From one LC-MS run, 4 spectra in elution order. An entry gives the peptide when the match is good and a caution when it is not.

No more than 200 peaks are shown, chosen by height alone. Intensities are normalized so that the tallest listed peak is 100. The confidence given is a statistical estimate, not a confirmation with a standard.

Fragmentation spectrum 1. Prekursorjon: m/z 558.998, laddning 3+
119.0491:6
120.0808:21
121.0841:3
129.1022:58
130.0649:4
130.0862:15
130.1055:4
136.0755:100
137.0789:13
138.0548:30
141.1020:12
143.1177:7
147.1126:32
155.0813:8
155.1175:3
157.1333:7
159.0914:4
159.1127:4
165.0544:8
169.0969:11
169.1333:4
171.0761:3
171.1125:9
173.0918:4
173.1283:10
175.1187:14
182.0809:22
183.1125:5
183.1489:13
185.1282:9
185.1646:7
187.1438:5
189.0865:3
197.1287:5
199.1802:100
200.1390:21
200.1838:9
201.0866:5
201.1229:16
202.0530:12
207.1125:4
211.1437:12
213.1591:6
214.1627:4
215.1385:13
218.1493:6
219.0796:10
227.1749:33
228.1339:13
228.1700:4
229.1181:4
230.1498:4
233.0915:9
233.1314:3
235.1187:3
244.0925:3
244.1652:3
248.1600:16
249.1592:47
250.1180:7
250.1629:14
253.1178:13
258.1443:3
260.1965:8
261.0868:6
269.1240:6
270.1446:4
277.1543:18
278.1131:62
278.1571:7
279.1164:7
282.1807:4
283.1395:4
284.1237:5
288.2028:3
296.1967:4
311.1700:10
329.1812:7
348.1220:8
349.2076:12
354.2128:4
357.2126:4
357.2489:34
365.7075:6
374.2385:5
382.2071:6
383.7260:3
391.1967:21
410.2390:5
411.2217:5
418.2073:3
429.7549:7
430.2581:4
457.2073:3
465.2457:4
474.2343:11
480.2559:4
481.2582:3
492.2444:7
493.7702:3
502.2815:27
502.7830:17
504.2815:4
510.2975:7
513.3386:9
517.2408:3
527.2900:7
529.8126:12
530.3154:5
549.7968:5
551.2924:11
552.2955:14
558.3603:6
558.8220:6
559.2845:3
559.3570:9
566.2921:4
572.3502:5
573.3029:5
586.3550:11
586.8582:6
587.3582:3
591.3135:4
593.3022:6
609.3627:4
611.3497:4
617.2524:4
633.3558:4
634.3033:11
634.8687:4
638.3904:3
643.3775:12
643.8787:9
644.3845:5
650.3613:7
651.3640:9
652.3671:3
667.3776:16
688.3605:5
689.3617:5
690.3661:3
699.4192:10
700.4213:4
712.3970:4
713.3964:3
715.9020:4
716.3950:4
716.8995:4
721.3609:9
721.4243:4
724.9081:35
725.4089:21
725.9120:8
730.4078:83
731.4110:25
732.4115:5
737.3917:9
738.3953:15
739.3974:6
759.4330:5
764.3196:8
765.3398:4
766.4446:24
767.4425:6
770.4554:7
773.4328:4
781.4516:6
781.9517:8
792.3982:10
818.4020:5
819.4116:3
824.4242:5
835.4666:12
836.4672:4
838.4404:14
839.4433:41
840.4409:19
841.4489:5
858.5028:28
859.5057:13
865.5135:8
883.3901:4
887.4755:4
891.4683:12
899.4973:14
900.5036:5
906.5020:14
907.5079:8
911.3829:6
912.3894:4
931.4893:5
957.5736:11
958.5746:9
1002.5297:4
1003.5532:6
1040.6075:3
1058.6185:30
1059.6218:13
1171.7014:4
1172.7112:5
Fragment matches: 147.1126 [y1]; 248.1600 [y2]; 349.2076 [y3]; 633.3558 [y6]; 730.4078 [y7]; 365.7075 [y7^2]; 858.5028 [y8]; 429.7549 [y8^2]; 957.5736 [y9]; 1058.6185 [y10]; 529.8126 [y10^2]; 1171.7014 [y11]; 586.3550 [y11^2]; 643.3775 [y12^2]; 724.9081 [y13^2]; 781.4516 [y14^2]; 227.1749 [b2]; 504.2815 [b4]; 129.1022 [y1-18]; 130.0862 [y1-17]; 230.1498 [y2-18]; 712.3970 [y7-18]; 1040.6075 [y10-18]; 634.8687 [y12-17^2]; 715.9020 [y13-18^2]; 716.3950 [y13-17^2]; 199.1802 [a2]; 269.1240 [PGN internal]; 311.1700 [NIT-18 internal]; 329.1812 [NIT internal]; 382.2071 [PGNI internal]; 391.1967 [LYN internal]; 492.2444 [YNIT internal]; 136.0755 [Imm-Y]; 130.1055 [y1-18 M+1]; 137.0789 [Imm-Y M+1]; 200.1838 [a2 M+1]; 430.2581 [y8^2 M+1]; 530.3154 [y10^2 M+1]; 586.8582 [y11^2 M+1]; 587.3582 [y11^2 M+2]; 643.8787 [y12^2 M+1]; 644.3845 [y12^2 M+2]; 713.3964 [y7-18 M+1]; 716.8995 [y13-17^2 M+1]; 725.4089 [y13^2 M+1]; 725.9120 [y13^2 M+2]; 731.4110 [y7 M+1]; 732.4115 [y7 M+2]; 781.9517 [y14^2 M+1]; 859.5057 [y8 M+1]; 958.5746 [y9 M+1]; 1059.6218 [y10 M+1]; 1172.7112 [y11 M+1]
Proposed sequence: LLYNITVKPGNITTK 0.99
Bonds covered: 12 of 14; Residues the ladder does not order: G10-I12

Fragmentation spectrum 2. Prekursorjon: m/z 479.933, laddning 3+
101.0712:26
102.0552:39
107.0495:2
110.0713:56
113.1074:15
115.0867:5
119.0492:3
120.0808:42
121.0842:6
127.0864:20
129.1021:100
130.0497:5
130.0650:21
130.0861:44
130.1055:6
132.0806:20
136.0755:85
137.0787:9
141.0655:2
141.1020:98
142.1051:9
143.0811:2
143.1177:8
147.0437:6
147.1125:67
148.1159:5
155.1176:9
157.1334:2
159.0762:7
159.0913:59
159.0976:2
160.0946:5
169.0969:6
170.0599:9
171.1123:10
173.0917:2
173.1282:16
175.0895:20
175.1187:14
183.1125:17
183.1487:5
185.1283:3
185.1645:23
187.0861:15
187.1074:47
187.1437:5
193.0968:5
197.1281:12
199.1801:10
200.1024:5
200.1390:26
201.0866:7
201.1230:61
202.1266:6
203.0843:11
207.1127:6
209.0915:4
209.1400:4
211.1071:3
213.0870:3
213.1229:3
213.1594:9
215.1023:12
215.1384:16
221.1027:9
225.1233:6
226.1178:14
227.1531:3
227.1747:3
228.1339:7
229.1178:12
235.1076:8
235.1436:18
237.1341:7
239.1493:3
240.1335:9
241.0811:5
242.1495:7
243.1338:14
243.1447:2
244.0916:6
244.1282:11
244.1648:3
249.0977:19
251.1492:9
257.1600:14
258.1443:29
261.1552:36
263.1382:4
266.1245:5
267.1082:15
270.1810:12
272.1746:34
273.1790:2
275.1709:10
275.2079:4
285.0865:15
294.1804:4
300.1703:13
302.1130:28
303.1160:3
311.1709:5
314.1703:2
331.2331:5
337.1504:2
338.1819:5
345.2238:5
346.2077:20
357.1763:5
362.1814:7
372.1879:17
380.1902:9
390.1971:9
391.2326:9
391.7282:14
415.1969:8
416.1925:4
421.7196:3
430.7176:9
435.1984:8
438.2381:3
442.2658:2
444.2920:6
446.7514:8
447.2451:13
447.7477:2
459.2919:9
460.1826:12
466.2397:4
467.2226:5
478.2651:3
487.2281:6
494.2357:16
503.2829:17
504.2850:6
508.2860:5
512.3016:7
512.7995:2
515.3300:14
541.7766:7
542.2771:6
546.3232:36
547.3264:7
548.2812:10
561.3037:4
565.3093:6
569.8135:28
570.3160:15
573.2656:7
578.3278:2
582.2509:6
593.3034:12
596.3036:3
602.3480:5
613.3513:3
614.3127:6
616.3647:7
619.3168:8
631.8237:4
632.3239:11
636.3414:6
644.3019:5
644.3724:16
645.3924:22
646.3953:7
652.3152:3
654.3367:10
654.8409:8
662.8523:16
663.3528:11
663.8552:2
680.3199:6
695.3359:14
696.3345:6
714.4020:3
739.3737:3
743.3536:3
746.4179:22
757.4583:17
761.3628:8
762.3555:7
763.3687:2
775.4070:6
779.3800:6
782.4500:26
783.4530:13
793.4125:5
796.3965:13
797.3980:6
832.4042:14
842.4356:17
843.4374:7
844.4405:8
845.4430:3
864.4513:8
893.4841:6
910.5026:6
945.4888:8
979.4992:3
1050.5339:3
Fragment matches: 147.1125 [y1]; 275.1709 [y2]; 346.2077 [y3]; 459.2919 [y4]; 546.3232 [y5]; 645.3924 [y6]; 782.4500 [y7]; 391.7282 [y7^2]; 910.5026 [y8]; 512.3016 [y9^2]; 569.8135 [y10^2]; 662.8523 [y11^2]; 300.1703 [b2]; 415.1969 [b3]; 979.4992 [b8]; 129.1021 [y1-18]; 130.0861 [y1-17]; 257.1600 [y2-18]; 258.1443 [y2-17]; 442.2658 [y4-17]; 893.4841 [y8-17]; 446.7514 [y8-18^2]; 447.2451 [y8-17^2]; 561.3037 [y10-17^2]; 654.3367 [y11-17^2]; 272.1746 [a2]; 357.1763 [DIQ internal]; 494.2357 [DIQH internal]; 101.0712 [Imm-Q]; 110.0713 [Imm-H]; 159.0913 [Imm-W]; 148.1159 [y1 M+1]; 160.0946 [Imm-W M+1]; 273.1790 [a2 M+1]; 447.7477 [y8-17^2 M+1]; 512.7995 [y9^2 M+1]; 547.3264 [y5 M+1]; 570.3160 [y10^2 M+1]; 646.3953 [y6 M+1]; 654.8409 [y11-17^2 M+1]; 663.3528 [y11^2 M+1]; 663.8552 [y11^2 M+2]; 783.4530 [y7 M+1]
Proposed sequence: IWDIQHVSLAQK 0.99
Bonds covered: 11 of 11; Residues the ladder does not order: none

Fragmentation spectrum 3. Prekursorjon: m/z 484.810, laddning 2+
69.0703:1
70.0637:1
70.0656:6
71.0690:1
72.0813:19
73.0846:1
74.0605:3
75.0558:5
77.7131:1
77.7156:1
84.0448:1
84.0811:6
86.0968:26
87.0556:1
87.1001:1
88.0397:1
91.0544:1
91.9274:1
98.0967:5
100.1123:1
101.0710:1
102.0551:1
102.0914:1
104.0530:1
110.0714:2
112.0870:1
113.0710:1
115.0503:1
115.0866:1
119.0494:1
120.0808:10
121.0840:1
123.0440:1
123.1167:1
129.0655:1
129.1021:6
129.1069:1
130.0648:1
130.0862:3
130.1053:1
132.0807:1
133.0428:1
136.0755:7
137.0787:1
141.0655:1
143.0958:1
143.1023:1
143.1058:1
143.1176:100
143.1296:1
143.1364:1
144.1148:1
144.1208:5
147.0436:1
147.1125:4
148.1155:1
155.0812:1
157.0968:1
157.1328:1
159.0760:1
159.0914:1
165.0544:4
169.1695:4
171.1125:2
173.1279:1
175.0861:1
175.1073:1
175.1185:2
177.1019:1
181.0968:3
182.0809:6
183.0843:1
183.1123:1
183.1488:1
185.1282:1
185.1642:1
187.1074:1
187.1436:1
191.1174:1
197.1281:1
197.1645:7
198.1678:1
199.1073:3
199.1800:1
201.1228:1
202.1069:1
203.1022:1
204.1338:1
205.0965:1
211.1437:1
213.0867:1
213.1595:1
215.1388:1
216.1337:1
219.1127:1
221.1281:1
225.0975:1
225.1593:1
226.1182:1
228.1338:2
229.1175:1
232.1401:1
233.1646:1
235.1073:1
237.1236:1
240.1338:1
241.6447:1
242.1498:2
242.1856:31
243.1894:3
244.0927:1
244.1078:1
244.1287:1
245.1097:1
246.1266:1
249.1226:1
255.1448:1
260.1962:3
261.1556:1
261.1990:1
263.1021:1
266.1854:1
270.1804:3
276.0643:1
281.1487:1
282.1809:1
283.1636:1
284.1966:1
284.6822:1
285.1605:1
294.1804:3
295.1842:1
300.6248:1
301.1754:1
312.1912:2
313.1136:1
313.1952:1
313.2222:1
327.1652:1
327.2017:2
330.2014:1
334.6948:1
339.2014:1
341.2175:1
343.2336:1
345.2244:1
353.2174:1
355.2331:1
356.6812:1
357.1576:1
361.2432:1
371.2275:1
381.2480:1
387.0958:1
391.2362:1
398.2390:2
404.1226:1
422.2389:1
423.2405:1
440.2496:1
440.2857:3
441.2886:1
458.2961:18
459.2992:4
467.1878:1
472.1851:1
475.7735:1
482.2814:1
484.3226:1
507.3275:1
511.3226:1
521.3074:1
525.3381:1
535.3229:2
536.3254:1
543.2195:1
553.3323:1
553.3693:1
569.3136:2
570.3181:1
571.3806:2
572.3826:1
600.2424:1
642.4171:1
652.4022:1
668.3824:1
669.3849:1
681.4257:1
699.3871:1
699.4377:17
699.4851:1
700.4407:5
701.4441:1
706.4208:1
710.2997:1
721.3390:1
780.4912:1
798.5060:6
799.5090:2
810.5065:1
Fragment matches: 147.1125 [y1]; 361.2432 [y3]; 458.2961 [y4]; 571.3806 [y5]; 798.5060 [y7]; 171.1125 [b1]; 284.1966 [b2]; 398.2390 [b3]; 511.3226 [b4]; 129.1021 [y1-18]; 130.0862 [y1-17]; 343.2336 [y3-18]; 440.2857 [y4-18]; 553.3693 [y5-18]; 780.4912 [y7-18]; 266.1854 [b2-18]; 143.1176 [a1]; 183.1488 [LP-28 internal]; 187.1436 [IT-28 internal]; 197.1281 [IT-18 internal]; 211.1437 [LP internal]; 215.1388 [IT internal]; 228.1338 [IN internal]; 294.1804 [PIT-18 internal]; 312.1912 [PIT internal]; 341.2175 [INL internal]; 70.0656 [Imm-P]; 74.0605 [Imm-T]; 84.0811 [Imm-K-17]; 86.0968 [Imm-L/I]; 87.0556 [Imm-N]; 71.0690 [Imm-P M+1]; 87.1001 [Imm-L/I M+1]; 148.1155 [y1 M+1]; 295.1842 [PIT-18 internal M+1]; 313.1952 [PIT internal M+1]; 441.2886 [y4-18 M+1]; 459.2992 [y4 M+1]; 572.3826 [y5 M+1]; 799.5090 [y7 M+1]
Proposed sequence: [+42.0106]-KINLPITK 0.55 / K[+42.0106]INLPITK 0.40
The doubt is over which residue is modified.

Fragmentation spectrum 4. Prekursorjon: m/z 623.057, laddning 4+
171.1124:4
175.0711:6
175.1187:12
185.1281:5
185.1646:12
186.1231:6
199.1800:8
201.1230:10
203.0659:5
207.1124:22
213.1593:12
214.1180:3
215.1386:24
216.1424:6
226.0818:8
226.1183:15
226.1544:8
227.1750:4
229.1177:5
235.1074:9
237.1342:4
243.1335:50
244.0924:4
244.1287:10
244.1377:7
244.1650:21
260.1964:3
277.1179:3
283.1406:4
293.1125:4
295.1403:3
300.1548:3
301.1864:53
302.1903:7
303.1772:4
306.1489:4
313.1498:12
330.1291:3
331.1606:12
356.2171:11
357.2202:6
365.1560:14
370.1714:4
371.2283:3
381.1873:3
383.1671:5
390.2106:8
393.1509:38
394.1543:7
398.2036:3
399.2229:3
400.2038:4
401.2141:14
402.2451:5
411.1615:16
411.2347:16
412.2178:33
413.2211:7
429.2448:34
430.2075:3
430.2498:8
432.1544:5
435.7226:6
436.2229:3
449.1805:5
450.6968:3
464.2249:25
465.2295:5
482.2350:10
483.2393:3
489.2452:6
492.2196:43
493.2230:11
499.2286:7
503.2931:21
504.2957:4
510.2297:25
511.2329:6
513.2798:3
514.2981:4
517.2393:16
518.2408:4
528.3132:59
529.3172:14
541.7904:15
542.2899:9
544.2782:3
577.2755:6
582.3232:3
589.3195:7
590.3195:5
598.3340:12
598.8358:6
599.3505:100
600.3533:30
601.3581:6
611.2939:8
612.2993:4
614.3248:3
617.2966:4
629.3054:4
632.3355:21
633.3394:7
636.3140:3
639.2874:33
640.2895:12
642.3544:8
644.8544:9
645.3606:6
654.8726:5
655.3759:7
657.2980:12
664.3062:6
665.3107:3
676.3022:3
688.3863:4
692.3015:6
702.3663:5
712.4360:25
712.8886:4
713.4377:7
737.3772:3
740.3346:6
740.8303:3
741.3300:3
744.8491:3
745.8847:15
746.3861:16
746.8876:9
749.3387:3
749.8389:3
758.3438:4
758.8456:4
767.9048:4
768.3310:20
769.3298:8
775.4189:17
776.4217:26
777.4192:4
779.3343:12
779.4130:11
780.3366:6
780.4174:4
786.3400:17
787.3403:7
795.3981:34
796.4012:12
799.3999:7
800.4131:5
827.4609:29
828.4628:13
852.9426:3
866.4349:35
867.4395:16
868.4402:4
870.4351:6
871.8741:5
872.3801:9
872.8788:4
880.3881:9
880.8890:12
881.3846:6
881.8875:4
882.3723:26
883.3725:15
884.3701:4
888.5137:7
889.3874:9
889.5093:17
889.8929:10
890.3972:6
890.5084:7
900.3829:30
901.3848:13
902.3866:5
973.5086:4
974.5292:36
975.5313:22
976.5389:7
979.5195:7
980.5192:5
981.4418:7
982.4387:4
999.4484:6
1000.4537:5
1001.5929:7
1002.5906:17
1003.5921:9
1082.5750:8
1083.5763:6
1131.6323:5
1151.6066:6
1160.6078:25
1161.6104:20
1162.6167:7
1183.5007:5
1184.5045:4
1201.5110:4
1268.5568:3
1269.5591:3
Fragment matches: 244.1650 [y2]; 301.1864 [y3]; 429.2448 [y4]; 528.3132 [y5]; 599.3505 [y6]; 712.4360 [y7]; 827.4609 [y8]; 974.5292 [y9]; 1160.6078 [y10]; 644.8544 [y11^2]; 702.3663 [y12^2]; 745.8847 [y13^2]; 411.1615 [b4]; 510.2297 [b5]; 657.2980 [b6]; 786.3400 [b7]; 900.3829 [b8]; 450.6968 [b8^2]; 999.4484 [b9]; 1201.5110 [b11]; 758.3438 [b13^2]; 889.3874 [b15^2]; 226.1544 [y2-18]; 411.2347 [y4-18]; 412.2178 [y4-17]; 582.3232 [y6-17]; 737.3772 [y13-17^2]; 393.1509 [b4-18]; 492.2196 [b5-18]; 639.2874 [b6-18]; 768.3310 [b7-18]; 882.3723 [b8-18]; 1183.5007 [b11-18]; 749.3387 [b13-18^2]; 749.8389 [b13-17^2]; 880.3881 [b15-18^2]; 383.1671 [a4]; 482.2350 [a5]; 629.3054 [a6]; 171.1124 [AV internal]; 175.0711 [SD-28 internal]; 185.1281 [IA internal]; 186.1231 [NV-28 internal]; 201.1230 [DI-28 internal]; 203.0659 [SD internal]; 214.1180 [NV internal]; 226.0818 [EN-18 internal]; 229.1177 [DI internal]; 237.1342 [HV internal]; 244.0924 [EN internal]; 244.1287 [DK internal]; 277.1179 [FE internal]; 283.1406 [QGP internal]; 300.1548 [DIA internal]; 313.1498 [SDK-18 internal]; 331.1606 [SDK internal]; 381.1873 [GSHV internal]; 399.2229 [DIAV internal]; 430.2075 [DKW internal]; 449.1805 [WFD internal]; 517.2393 [SDKW internal]; 577.2755 [DKWF internal]; 302.1903 [y3 M+1]; 394.1543 [b4-18 M+1]; 413.2211 [y4-17 M+1]; 430.2498 [y4 M+1]; 483.2393 [a5 M+1]; 493.2230 [b5-18 M+1]; 511.2329 [b5 M+1]; 518.2408 [SDKW internal M+1]; 529.3172 [y5 M+1]; 600.3533 [y6 M+1]; 601.3581 [y6 M+2]; 640.2895 [b6-18 M+1]; 645.3606 [y11^2 M+1]; 713.4377 [y7 M+1]; 746.3861 [y13^2 M+1]; 746.8876 [y13^2 M+2]; 758.8456 [b13^2 M+1]; 769.3298 [b7-18 M+1]; 787.3403 [b7 M+1]; 828.4628 [y8 M+1]; 880.8890 [b15-18^2 M+1]; 881.3846 [b15-18^2 M+2]; 881.8875 [b15-18^2 M+3]; 883.3725 [b8-18 M+1]; 884.3701 [b8-18 M+2]; 889.8929 [b15^2 M+1]; 890.3972 [b15^2 M+2]; 901.3848 [b8 M+1]; 902.3866 [b8 M+2]; 975.5313 [y9 M+1]; 976.5389 [y9 M+2]; 1000.4537 [b9 M+1]; 1161.6104 [y10 M+1]; 1162.6167 [y10 M+2]; 1184.5045 [b11-18 M+1]
Proposed sequence: EGSHVFENVSDKWFDIAVQGPK 0.99
Bonds covered: 17 of 21; Residues the ladder does not order: E1-H4, P21-K22

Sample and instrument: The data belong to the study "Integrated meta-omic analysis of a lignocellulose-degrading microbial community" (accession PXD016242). Recorded for this sample: organism: SEM1b microbial consortium (Ruminiclostridium thermocellum, Coprothermobacter proteolyticus, Methanothermobacter thermautotrophicus and others); material: cells from culture; medium: spruce cellulose medium; time: 18 h. The protease here was trypsin. Mass spectrometer Q Exactive, fragmentation HCD.